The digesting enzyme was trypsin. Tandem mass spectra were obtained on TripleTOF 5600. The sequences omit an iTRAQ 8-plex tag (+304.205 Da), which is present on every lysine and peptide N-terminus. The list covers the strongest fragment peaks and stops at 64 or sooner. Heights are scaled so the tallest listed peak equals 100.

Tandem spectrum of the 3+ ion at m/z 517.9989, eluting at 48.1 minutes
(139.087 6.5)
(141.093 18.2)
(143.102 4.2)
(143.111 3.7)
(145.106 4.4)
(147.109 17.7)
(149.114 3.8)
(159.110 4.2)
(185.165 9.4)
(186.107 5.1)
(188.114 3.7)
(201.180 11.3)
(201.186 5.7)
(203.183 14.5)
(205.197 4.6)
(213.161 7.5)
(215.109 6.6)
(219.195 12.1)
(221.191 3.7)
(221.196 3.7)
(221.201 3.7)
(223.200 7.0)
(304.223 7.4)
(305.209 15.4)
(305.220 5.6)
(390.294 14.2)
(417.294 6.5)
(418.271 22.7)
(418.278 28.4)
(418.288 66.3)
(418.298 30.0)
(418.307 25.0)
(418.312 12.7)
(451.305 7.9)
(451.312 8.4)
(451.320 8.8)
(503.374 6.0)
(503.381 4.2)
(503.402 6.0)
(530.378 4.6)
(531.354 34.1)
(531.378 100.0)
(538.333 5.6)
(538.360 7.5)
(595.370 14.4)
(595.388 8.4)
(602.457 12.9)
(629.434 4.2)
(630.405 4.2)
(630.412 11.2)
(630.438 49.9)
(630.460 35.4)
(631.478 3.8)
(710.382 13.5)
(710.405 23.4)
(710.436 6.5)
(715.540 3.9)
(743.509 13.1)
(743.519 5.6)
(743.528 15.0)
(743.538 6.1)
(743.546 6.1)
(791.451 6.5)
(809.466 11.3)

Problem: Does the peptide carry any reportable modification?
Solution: No modification to report.

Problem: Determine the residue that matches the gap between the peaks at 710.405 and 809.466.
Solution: The gap comes to 99.061. The residue that fits is valine (V), residue mass 99.068.

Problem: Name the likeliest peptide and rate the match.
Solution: ILVLVDGSK
Match confidence: confident

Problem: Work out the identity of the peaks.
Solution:
y1 451.320
y2 538.360
y3 595.370
y4 710.405
y5 809.466
b1 418.298
b2 531.378
b3 630.438
b4 743.538
y5-H2O 791.451
a1 390.294
a2 503.381
a3 602.457
a4 715.540
intact tag 305.209

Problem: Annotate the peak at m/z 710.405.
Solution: m/z 710.405, ion y4, the last 4 residues (DGSK), charge 1+.

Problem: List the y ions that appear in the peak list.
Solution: y1, y2, y3, y4 and y5.

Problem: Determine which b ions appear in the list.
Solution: b1, b2, b3 and b4.